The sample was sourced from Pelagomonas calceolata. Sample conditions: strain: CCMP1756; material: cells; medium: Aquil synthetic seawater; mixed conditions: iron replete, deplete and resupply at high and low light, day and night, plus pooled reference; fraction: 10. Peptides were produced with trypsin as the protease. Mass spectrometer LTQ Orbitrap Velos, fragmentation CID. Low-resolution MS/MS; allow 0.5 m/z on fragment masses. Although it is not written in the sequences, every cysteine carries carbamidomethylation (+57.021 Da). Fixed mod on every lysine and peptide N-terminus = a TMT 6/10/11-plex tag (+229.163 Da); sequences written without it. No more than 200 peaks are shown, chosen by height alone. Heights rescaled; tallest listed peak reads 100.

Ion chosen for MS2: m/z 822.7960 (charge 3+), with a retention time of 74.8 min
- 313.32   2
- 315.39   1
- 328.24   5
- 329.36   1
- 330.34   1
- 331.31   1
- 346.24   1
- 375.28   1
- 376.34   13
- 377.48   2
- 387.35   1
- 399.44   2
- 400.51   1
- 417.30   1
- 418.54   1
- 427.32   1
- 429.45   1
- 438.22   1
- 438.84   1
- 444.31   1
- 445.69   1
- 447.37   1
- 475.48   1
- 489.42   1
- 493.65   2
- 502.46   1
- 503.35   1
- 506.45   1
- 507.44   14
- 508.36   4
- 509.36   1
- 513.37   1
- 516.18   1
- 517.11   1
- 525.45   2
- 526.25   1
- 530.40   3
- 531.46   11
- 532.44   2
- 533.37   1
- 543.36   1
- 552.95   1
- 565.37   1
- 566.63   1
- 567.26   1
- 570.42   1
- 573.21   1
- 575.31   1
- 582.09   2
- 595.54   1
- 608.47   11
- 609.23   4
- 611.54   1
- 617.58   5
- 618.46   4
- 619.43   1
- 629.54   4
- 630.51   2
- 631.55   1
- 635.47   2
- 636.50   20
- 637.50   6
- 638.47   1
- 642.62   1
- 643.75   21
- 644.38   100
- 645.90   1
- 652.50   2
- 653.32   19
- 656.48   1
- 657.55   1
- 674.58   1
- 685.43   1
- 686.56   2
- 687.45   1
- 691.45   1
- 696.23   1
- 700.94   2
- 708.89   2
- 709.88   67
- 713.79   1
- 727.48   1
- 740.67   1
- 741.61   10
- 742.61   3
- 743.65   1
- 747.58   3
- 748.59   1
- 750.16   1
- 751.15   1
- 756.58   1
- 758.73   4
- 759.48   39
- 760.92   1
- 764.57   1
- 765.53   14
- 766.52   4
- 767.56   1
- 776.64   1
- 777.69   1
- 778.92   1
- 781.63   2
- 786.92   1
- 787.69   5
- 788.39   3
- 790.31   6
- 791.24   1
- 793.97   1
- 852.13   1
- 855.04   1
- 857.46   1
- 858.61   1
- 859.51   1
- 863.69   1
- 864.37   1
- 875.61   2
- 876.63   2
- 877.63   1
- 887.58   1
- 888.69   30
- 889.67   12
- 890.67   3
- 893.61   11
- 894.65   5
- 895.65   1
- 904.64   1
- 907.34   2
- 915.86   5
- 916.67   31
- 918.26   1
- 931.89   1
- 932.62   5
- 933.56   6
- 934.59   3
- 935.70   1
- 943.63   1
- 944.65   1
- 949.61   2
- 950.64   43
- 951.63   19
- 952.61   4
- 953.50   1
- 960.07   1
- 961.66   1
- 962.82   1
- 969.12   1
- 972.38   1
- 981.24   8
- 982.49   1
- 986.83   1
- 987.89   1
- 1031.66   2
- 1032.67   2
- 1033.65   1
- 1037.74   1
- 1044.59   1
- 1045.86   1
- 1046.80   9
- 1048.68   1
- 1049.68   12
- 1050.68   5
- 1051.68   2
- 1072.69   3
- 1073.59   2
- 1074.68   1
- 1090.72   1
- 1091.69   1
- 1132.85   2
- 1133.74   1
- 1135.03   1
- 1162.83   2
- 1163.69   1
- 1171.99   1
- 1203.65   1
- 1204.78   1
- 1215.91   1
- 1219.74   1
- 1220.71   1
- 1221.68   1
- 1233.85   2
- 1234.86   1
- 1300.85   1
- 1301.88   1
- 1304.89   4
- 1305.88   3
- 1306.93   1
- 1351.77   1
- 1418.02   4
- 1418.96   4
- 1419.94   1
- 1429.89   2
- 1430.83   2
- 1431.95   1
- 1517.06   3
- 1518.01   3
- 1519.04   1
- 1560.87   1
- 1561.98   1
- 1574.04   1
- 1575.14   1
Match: TSLPIFPFTAIVGQEEMK 0.99
Modifications: only the fixed ones | Calculated monoisotopic mass: 2465.3646 Da | Backbone bonds with an ion: 12 of 17 | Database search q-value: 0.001 | Protein's organism: Pelagomonas calceolata
Assigned peaks:
m/z 376.34: y1
m/z 377.48: y1 isotope
m/z 507.44: y2
m/z 508.36: y2 isotope
m/z 525.45: y7++
m/z 531.46: b3
m/z 532.44: b3 isotope
m/z 608.47: b9-H2O++ or y9-H2O++
m/z 636.50: y3
m/z 637.50: y3 isotope
m/z 653.32: b10++
m/z 709.88: b11++
m/z 741.61: b5
m/z 742.61: b5 isotope
m/z 747.58: y4-H2O
m/z 748.59: y4-H2O isotope
m/z 765.53: y4
m/z 766.52: y4 isotope
m/z 787.69: b13++
m/z 790.31: y12++
m/z 875.61: y5-H2O
m/z 888.69: b6
m/z 889.67: b6 isotope
m/z 893.61: y5
m/z 894.65: y5 isotope
m/z 932.62: y6-H2O
m/z 933.56: y6-NH3
m/z 934.59: y6-NH3 isotope
m/z 950.64: y6
m/z 951.63: y6 isotope
m/z 1032.67: y7-NH3
m/z 1033.65: y7-NH3 isotope
m/z 1049.68: y7
m/z 1050.68: y7 isotope
m/z 1132.85: b8
m/z 1133.74: b8 isotope
m/z 1162.83: y8
m/z 1163.69: y8 isotope
m/z 1304.89: b10
m/z 1305.88: b10 isotope
m/z 1418.02: b11
m/z 1418.96: b11 isotope
m/z 1517.06: b12
m/z 1518.01: b12 isotope